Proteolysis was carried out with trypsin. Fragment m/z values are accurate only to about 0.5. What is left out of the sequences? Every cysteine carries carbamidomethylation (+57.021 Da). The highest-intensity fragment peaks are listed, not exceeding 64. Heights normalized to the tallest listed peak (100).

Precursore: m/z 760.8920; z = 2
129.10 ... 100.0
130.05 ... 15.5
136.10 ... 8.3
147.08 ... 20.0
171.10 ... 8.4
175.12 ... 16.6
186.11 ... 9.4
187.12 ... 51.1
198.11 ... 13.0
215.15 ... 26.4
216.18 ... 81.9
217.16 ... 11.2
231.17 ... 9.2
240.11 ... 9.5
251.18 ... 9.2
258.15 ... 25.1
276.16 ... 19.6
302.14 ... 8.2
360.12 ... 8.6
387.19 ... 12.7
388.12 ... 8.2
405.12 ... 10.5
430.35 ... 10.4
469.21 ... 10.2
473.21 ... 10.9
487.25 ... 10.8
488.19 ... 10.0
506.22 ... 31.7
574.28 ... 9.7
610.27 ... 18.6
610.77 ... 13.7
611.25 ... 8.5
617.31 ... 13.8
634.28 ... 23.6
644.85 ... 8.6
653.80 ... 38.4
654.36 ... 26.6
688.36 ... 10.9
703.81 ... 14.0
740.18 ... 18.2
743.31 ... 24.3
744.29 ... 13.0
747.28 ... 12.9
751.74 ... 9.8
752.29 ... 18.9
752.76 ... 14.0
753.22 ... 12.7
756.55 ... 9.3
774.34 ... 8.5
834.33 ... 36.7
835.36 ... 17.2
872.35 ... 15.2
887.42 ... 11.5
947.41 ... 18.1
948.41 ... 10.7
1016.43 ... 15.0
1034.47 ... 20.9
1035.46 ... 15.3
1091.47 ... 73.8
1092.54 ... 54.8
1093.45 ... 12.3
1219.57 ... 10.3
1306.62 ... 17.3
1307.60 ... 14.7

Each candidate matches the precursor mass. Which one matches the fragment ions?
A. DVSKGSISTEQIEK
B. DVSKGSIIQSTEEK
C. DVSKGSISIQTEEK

C, namely DVSKGSISIQTEEK. Ion matches (b and y): 19 for A, 18 for B and 23 for C.

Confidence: 99%
Peak identities:
* 129.10 = y1-H2O
* 147.08 = y1
* 187.12 = a2
* 215.15 = b2
* 258.15 = y2-H2O
* 276.16 = y2
* 302.14 = b3
* 405.12 = y3
* 469.21 = b5-H2O
* 487.25 = b5
* 506.22 = y4
* 574.28 = b6
* 610.27 = y11 2+
* 634.28 = y5
* 653.80 = y12 2+
* 747.28 = y6
* 751.74 = precursor-H2O 2+
* 774.34 = b8
* 834.33 = y7
* 835.36 = y7 M+1
* 887.42 = b9
* 947.41 = y8
* 948.41 = y8 M+1
* 1034.47 = y9
* 1035.46 = y9 M+1
* 1091.47 = y10
* 1092.54 = y10 M+1
* 1219.57 = y11
* 1306.62 = y12
* 1307.60 = y12 M+1